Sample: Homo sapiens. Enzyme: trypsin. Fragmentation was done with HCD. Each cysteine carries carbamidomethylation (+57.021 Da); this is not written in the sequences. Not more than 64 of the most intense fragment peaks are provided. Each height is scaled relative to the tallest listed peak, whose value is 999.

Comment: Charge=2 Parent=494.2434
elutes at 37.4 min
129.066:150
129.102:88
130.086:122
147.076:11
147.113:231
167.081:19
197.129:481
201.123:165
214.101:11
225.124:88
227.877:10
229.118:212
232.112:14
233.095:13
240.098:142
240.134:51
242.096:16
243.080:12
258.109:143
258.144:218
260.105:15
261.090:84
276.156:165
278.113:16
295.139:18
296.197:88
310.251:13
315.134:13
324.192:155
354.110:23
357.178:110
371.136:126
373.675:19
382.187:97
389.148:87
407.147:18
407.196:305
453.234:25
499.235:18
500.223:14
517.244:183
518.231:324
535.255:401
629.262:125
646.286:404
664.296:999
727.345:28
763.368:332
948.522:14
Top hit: [-17.0265]-QIVEQMEK
Confidence: very strong
Competing matches: none found
Chemical formula: C42H70N10O15S
Calculated monoisotopic mass: 986.4743 Da
Bond coverage: 6 of 7
Species: Homo sapiens
Measured neutral mass: 986.472 Da
Explained peaks:
129.066:150 [unassigned]
129.102:88 [y1-H2O]
130.086:122 [y1-NH3]
147.076:11 [unassigned]
147.113:231 [y1]
167.081:19 [unassigned]
197.129:481 [a2]
201.123:165 [int(VE-CO)]
214.101:11 [unassigned]
225.124:88 [b2]
227.877:10 [unassigned]
229.118:212 [int(VE)]
232.112:14 [int(QM-CO)]
233.095:13 [int(ME-CO)]
240.098:142 [int(EQ-H2O)]
240.134:51 [unassigned]
242.096:16 [unassigned]
243.080:12 [int(ME-H2O)]
258.109:143 [int(EQ)]
258.144:218 [y2-H2O]
260.105:15 [int(QM)]
261.090:84 [int(ME)]
276.156:165 [y2]
278.113:16 [unassigned]
295.139:18 [unassigned]
296.197:88 [a3]
310.251:13 [unassigned]
315.134:13 [unassigned]
324.192:155 [b3]
354.110:23 [unassigned]
357.178:110 [int(VEQ)]
371.136:126 [int(EQM-H2O)]
373.675:19 [y6-NH3²⁺]
382.187:97 [y6²⁺]
389.148:87 [int(EQM)]
407.147:18 [unassigned]
407.196:305 [y3]
453.234:25 [b4]
499.235:18 [unassigned]
500.223:14 [unassigned]
517.244:183 [y4-H2O]
518.231:324 [y4-NH3]
535.255:401 [y4]
629.262:125 [unassigned]
646.286:404 [y5-H2O]
664.296:999 [y5]
727.345:28 [unassigned]
763.368:332 [y6]
948.522:14 [unassigned]